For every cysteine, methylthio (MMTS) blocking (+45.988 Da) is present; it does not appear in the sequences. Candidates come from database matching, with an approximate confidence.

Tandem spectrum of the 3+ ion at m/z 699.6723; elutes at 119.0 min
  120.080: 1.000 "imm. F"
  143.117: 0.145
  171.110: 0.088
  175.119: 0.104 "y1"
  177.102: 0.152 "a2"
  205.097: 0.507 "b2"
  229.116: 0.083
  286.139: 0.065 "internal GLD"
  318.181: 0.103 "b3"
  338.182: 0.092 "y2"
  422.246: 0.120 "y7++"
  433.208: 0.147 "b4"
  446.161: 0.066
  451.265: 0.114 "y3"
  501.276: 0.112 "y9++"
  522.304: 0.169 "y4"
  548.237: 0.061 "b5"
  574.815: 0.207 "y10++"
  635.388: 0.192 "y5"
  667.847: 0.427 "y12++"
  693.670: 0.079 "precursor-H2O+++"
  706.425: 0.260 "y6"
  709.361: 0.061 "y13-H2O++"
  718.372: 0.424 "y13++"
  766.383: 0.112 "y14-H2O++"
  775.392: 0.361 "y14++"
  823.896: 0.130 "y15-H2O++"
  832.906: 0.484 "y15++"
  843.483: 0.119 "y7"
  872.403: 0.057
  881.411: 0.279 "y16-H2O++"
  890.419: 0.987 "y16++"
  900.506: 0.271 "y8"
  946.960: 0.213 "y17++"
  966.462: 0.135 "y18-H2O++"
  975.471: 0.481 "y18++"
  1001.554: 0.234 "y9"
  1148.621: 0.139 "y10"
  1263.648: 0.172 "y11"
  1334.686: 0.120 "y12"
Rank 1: FGLDDNTADFTGHALALYR (confident)
Bond coverage: 18 of 18 | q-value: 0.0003 | Observed mass: 2095.995 Da | Order taken from the database: none

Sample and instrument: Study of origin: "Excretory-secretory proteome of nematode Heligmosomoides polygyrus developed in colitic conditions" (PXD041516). The sample analysed here came from Heligmosomoides polygyrus bakeri. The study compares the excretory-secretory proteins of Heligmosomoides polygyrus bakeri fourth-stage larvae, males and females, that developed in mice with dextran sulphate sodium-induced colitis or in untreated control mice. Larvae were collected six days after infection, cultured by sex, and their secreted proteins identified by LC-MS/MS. Sample conditions: material: excretory-secretory products; time: L4 stage (6 days post infection). Digestion of the proteins employed trypsin. The data come from LTQ Orbitrap Elite.